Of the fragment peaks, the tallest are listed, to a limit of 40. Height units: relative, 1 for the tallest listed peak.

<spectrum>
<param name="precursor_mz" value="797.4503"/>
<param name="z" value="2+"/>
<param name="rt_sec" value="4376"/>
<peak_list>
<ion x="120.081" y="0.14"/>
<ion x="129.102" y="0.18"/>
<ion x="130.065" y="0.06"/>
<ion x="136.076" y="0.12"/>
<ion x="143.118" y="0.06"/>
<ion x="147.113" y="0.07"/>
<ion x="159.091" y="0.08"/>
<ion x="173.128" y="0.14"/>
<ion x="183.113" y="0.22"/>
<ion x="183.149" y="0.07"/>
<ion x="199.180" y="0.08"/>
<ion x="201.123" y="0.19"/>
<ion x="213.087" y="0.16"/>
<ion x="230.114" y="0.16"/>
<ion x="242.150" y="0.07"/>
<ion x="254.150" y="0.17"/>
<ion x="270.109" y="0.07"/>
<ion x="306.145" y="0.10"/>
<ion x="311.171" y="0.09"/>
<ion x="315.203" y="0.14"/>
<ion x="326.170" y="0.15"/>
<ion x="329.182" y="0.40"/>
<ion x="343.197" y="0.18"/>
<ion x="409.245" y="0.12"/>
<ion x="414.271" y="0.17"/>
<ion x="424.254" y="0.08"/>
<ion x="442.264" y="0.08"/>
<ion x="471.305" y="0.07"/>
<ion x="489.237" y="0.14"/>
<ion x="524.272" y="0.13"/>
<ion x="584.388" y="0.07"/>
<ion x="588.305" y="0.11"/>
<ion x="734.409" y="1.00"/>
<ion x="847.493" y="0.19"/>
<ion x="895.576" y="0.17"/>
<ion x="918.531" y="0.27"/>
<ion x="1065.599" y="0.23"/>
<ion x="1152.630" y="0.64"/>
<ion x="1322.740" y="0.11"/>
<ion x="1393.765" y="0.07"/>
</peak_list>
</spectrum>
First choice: VTAGISFAIPIDYVK
Probability correct: 99%
Modifications: none
Chemical formula: C76H120N16O21
Share of listed intensity explained: 85%
Protein's organism: Psylliodes chrysocephalus
Precursor neutral mass: 1592.886 Da
Order not shown by the fragments: V1-T2, P10-I11, Y13-V14
Explained peaks: 120.081 is immonium F | 129.102 is y1-H2O | 136.076 is immonium Y | 147.113 is y1 | 173.128 is a2 | 183.113 is b2-H2O | 201.123 is b2 | 230.114 is TAG internal | 242.150 is AGI internal | 254.150 is b3-H2O | 306.145 is SFA internal | 311.171 is b4-H2O | 326.170 is PID internal | 329.182 is b4 | 343.197 is TAGI internal | 409.245 is y3 | 414.271 is a5 | 424.254 is y7²⁺ | 442.264 is b5 | 489.237 is PIDY internal | 524.272 is y4 | 588.305 is PIDYV internal | 734.409 is y6 | 847.493 is y7 | 918.531 is y8 | 1065.599 is y9 | 1152.630 is y10 | 1322.740 is y12 | 1393.765 is y13

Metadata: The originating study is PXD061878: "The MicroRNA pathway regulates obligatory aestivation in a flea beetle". organism=Psylliodes chrysocephalus. Sample conditions: material: whole body, adult females (pool of 4). Proteins were digested with trypsin. Run on Q Exactive, fragmented with HCD.